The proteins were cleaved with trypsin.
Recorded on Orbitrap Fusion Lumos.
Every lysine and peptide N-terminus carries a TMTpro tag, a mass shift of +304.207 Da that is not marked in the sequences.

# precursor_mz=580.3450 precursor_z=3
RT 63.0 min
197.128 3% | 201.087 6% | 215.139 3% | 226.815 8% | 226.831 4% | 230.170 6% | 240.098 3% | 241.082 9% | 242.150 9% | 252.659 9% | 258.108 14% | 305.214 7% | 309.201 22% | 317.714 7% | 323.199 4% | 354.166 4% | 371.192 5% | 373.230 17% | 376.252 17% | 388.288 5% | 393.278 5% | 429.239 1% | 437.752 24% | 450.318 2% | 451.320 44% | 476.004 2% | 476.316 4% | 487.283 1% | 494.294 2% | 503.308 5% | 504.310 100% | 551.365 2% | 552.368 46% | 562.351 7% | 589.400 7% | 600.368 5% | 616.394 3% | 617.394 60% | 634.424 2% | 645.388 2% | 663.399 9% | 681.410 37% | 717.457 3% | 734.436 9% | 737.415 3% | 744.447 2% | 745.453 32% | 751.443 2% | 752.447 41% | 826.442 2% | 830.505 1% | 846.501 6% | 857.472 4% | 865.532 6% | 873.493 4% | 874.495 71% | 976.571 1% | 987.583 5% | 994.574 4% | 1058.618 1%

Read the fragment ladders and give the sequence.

Neutral mass 1738.013 Da (precursor m/z 580.3450, 3+).

y ladder, read from the C-terminal end, beginning with water plus a proton (19.018):
y1 451.320: +432.302 = K(+304.21)
y2 552.368: +101.048 = T
y3 681.410: +129.042 = a gap consistent with E
y4 752.447: +71.037 = A
y5 865.532: +113.085 = L/I
y6 994.574: +129.042 = E
From the last y ion to the intact peptide (MH+): 744.45 = a stretch of undetermined residues

b series, N-terminal end first, starting from the mass of a proton (1.007):
b1 376.252: +375.245 = A with the terminal +304.21
b2 504.310: +128.058 = Q
b3 617.394: +113.084 = L/I
b4 745.453: +128.059 = Q
b5 874.495: +129.042 = E
b6 987.583: +113.088 = L/I
b7 1058.618: +71.035 = A
Step from the last b ion to MH+ less water: 662.39 = a stretch of undetermined residues

Result: AQLQELA[129.042 Da]TK, incomplete where a mass is shown. L = Leu or Ile.

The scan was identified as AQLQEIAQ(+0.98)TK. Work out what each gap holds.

Q(+0.98) weighs 129.043, for the gap of 129.042.
Calculated mass 1738.012 Da; observed 1738.013 Da.

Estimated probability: 99%
Peak labels:
504.310	b2
874.495	b5
617.394	b3
552.368	y2
451.320	y1
752.447	y4
681.410	y3
745.453	b4
376.252	b1
258.108	int(QE)
663.399	y3-H2O
242.150	int(QL)
734.436	y4-H2O
305.214	tag ion
589.400	a3
865.532	y5
846.501	a5
201.087	int(AQ(+0.98))
600.368	b3-NH3
987.583	b6
371.192	int(LQE)
857.472	b5-NH3
476.316	a2
994.574	y6
717.457	a4
240.098	int(QE-H2O)
1058.618	b7
976.571	y6-H2O
487.283	b2-NH3